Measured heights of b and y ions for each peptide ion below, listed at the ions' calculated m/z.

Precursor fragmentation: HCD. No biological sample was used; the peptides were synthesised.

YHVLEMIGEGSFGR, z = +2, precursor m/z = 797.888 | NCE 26
175.119:3 [y1]
232.140:3 [y2]
301.130:100 [b2]
379.209:3 [y3]
400.198:69 [b3]
466.241:3 [y4]
513.282:20 [b4]
523.262:11 [y5]
642.325:24 [b5]
652.305:7 [y6]
709.326:43 [y7]
716.356:30 [y13^2]
773.365:20 [b6]
822.410:23 [y8]
886.449:23 [b7]
943.471:4 [b8]
953.451:34 [y9]
1072.513:6 [b9]
1082.494:41 [y10]
1195.578:71 [y11]
1294.646:76 [y12]

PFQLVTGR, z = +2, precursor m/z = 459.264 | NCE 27
175.119:3 [y1]
232.140:4 [y2]
245.128:34 [b2]
333.188:16 [y3]
337.203:1 [y6^2]
373.187:32 [b3]
410.737:4 [y7^2]
432.257:33 [y4]
486.271:10 [b4]
545.341:59 [y5]
585.340:3 [b5]
673.399:100 [y6]
820.468:45 [y7]

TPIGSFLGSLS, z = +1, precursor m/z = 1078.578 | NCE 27
199.108:8 [b2]
219.134:3 [y2]
312.192:14 [b3]
363.187:7 [y4]
369.213:17 [b4]
456.245:34 [b5]
476.271:17 [y5]
603.314:75 [b6]
623.340:16 [y6]
710.372:12 [y7]
716.398:100 [b7]
767.393:42 [y8]
773.419:33 [b8]
860.451:50 [b9]
880.477:13 [y9]
973.535:73 [b10]
977.530:29 [y10]

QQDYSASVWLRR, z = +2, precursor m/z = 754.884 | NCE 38
175.119:100 [y1]
257.124:6 [b2]
487.780:14 [y8^2]
569.312:78 [y9^2]
630.383:6 [y4]
667.828:5 [b11^2]
690.855:5 [y11^2]
816.484:5 [y6]
887.521:4 [y7]
974.553:5 [y8]
1137.616:4 [y9]